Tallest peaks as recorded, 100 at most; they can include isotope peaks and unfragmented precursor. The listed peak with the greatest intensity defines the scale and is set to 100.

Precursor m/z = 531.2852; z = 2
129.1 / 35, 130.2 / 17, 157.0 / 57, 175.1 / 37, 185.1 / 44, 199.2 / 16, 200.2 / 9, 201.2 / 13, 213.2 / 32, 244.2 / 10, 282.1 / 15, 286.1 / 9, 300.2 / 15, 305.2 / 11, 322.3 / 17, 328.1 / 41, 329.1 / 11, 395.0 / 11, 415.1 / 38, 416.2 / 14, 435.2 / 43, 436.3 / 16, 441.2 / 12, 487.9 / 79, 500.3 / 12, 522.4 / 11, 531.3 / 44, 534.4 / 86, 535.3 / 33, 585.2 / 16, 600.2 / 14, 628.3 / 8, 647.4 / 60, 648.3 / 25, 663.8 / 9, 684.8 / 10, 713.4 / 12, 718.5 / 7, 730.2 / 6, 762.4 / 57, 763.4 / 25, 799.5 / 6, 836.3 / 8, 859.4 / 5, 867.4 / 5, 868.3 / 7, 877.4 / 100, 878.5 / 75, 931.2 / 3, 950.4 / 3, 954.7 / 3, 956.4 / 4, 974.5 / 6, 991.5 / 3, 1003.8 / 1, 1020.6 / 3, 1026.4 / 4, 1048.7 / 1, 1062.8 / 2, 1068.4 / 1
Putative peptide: SPDDIVLFR
Est. probability: 0.99
Modified residues: none
Mass error: +0.5 ppm
From protein: UPF3 domain-containing protein (upf3b.L, A0A974H7U5)
Residues: 89-97
Organism: Xenopus laevis
Neutral mass: 1060.556 Da
Order not shown by the fragments: none
Fragment assignments: 157.0 is a2 or y1-H2O | 175.1 is y1 | 185.1 is b2 | 282.1 is b3-H2O | 300.2 is b3 | 305.2 is y2-NH3 | 322.3 is y2 | 415.1 is b4 | 416.2 is b4 iso1 | 435.2 is y3 | 436.3 is y3 iso1 | 487.9 is y8²⁺ | 500.3 is a5 | 522.4 is precursor-H2O²⁺ | 534.4 is y4 | 535.3 is y4 iso1 | 647.4 is y5 | 648.3 is y5 iso1 | 762.4 is y6 | 763.4 is y6 iso1 | 877.4 is y7 | 956.4 is y8-H2O | 974.5 is y8

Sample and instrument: Species of origin: Xenopus laevis. Recorded for this sample: material: egg extract; extract: biotinylated H3.3 N-terminal tail peptide pull-down, streptavidin beads. The digesting enzyme was trypsin. Instrument and fragmentation method: Orbitrap Fusion, HCD. Expect fragment mass errors of up to 0.5 m/z.